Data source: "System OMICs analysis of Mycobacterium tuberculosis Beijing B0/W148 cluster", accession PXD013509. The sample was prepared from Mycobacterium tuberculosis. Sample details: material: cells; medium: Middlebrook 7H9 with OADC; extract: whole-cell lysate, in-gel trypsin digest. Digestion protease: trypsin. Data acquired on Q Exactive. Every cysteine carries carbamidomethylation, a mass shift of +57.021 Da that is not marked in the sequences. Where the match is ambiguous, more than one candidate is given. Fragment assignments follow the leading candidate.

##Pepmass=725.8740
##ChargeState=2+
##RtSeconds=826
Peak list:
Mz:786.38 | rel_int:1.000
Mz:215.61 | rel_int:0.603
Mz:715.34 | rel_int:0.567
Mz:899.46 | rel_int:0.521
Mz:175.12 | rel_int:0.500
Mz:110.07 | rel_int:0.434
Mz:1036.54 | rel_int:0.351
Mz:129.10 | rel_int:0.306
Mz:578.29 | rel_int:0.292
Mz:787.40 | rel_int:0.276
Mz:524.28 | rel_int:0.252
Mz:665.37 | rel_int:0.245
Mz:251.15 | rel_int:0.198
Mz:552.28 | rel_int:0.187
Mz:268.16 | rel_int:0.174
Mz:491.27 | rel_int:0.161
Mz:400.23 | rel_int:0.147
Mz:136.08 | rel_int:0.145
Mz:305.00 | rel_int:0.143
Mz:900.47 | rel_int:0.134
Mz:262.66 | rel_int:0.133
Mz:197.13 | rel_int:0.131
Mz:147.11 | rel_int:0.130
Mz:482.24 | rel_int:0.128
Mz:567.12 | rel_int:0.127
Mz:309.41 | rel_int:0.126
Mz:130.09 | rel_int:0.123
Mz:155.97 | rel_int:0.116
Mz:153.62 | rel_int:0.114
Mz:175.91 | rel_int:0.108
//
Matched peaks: 786.38 -> y8; 715.34 -> y7; 899.46 -> y9; 175.12 -> y1; 110.07 -> imm(H); 1036.54 -> y10; 578.29 -> y6; 665.37 -> b6; 251.15 -> internal HL; 552.28 -> b5; 268.16 -> b3-18; 491.27 -> y5; 197.13 -> b2-18
Top hit: LTAEHLAHSGSTAR, very high, 99%
PTMs: none
Molecular formula: C60H99N21O21
Calculated mass: 1449.7324 Da
Mass error: +0.7 ppm
Backbone bonds with an ion: 7 of 13
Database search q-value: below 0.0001
Species: Mycobacterium tuberculosis